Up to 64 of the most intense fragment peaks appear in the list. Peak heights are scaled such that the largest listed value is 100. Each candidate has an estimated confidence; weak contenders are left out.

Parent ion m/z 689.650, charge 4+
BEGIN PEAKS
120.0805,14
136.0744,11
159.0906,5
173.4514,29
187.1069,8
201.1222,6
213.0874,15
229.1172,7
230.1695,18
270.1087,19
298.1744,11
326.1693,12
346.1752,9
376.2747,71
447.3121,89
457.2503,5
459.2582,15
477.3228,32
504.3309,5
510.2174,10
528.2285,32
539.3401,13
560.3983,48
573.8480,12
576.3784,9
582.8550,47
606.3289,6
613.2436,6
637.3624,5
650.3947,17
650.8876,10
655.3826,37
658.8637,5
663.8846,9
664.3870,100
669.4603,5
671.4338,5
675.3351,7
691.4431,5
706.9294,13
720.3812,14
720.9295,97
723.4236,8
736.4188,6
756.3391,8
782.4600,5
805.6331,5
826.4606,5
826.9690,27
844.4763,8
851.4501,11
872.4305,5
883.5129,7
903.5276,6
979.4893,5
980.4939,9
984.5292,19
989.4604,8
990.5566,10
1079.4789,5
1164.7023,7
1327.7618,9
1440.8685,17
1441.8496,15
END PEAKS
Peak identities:
| m/z | ion |
|---|---|
| 376.2747 | y1+ +K(tmt) |
| 447.3121 | y2+ +A |
| 560.3983 | y3+ +L |
| 903.5276 | y6+ +DVE |
| 990.5566 | y7+ +S |
| 539.3401 | b5++ |
| 1164.7023 | b6+ +S |
| 582.8550 | b6++ |
| 1327.7618 | b7+ +Y |
| 664.3870 | b7++ |
| 1440.8685 | b8+ +L |
| 720.9295 | b8++ |
| 826.9690 | b10++ +PD |
| 883.5129 | b11++ +L |
| 984.5292 | b13++ +SD |
| 671.4338 | y4-H2O+ |
| 573.8480 | b6-H2O++ |
| 655.3826 | b7-H2O++ |
| 201.1222 | internal LS |
| 213.0874 | internal PD |
| 229.1172 | internal DL |
| 326.1693 | internal LPD |
| 528.2285 | internal PDLSD |
| 120.0805 | imm(F) |
| 136.0744 | imm(Y) |
| 230.1695 | intact tag |
Best hit: (tmt)-K(tmt)FETLSYLPDLSDVELAK(tmt) - high
Formula: C119[13C]12H210N23[15N]3O37
Monoisotopic mass: 2754.5664 Da
Share of listed intensity explained: 67%
Order not fixed by the main ion series: K1-L5, P9-D10, V14-E15

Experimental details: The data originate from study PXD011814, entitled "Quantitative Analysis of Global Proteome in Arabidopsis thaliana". Species: Arabidopsis thaliana. Conditions of this sample: material: seedling. Protease for the digest: trypsin. Instrument: Q Exactive; fragmentation: HCD.